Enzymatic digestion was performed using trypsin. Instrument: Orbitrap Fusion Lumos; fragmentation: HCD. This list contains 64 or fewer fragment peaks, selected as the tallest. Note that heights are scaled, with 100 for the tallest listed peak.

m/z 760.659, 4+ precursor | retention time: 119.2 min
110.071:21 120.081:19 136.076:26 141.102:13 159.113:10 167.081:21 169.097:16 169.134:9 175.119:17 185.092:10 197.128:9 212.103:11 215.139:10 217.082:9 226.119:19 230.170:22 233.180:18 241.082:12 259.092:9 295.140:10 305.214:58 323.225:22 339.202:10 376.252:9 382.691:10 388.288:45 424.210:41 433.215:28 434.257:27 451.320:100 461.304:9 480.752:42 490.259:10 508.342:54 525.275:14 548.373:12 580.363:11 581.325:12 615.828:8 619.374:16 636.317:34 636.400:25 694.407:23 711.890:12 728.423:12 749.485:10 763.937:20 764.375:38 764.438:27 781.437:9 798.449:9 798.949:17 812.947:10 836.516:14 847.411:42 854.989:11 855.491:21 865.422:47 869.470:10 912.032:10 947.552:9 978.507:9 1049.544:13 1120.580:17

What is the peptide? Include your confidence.
1) (+304.21)-ESDQTLAALLS(+79.97)PK(+304.21)ESSGGEK(+304.21)	90%
2) (+304.21)-ESDQTLAALLSPK(+304.21)ES(+79.97)SGGEK(+304.21)	5%

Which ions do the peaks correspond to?
305.214: whole tag, 434.257: b1, 451.320: y1, 490.259: y7-H2O++, 580.363: y2, 619.374: y3-H2O, 636.317: b3, 694.407: y4, 763.937: y9++, 764.375: b4, 764.438: y9++ 13C, 781.437: y5, 798.449: y10-H3PO4++, 798.949: y10-H3PO4++ 13C, 847.411: b5-H2O, 854.989: y11-H3PO4++, 855.491: y11-H3PO4++ 13C, 865.422: b5, 978.507: b6, 1049.544: b7, 1120.580: b8

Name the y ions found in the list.
y1, y2, y4, y5 and y9.